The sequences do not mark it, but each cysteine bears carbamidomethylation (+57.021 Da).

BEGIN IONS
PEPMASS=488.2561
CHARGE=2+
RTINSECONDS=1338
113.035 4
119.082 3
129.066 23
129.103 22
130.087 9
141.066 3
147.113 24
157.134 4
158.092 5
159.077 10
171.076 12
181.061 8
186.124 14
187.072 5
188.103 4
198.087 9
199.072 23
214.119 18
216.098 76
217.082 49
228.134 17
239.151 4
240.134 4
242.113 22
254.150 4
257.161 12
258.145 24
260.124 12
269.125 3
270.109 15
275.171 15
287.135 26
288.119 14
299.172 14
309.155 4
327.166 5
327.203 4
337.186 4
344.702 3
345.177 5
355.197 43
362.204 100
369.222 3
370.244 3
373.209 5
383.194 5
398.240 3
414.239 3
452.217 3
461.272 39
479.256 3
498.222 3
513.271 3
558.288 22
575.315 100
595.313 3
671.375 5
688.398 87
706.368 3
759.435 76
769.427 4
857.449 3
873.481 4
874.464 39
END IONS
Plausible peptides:
1. TN[+0.9840]ALNVSQK: probable
Chemical formula: C40H70N12O16
Theoretical neutral mass: 974.5033 Da
Precursor mass error: -5.8 ppm
Share of listed intensity explained: 80%
Bonds covered: 8 of 8
Protein's organism: Homo sapiens
Neutral mass: 974.498 Da
Annotated peaks:
- y1, 147.113
- y2, 275.171
- y3, 362.204
- y4, 461.272
- y5, 575.315
- y6, 688.398
- y6 2+, 344.702
- y7, 759.435
- y8, 874.464
- b2, 217.082
- b3, 288.119
- y1-H2O, 129.103
- y1-NH3, 130.087
- y2-H2O, 257.161
- y2-NH3, 258.145
- y3-NH3, 345.177
- y5-NH3, 558.288
- y6-NH3, 671.375
- b2-H2O, 199.072
- b3-H2O, 270.109
- b4-H2O, 383.194
- b5-NH3, 498.222
- a3, 260.124
- parent-H2O 2+, 479.256
- int. N[+0.9840]A-CO, 159.077
- int. NV-CO, 186.124
- int. N[+0.9840]A, 187.072
- int. SQ-CO, 188.103
- int. SQ-H2O, 198.087
- int. NV, 214.119
- int. SQ, 216.098
- int. LN, 228.134
- int. ALN, 299.172
- int. LNV, 327.203
- int. ALNV, 398.240

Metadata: The sample was prepared from Homo sapiens. Peptides were generated by digestion with trypsin. Dissociation method: HCD.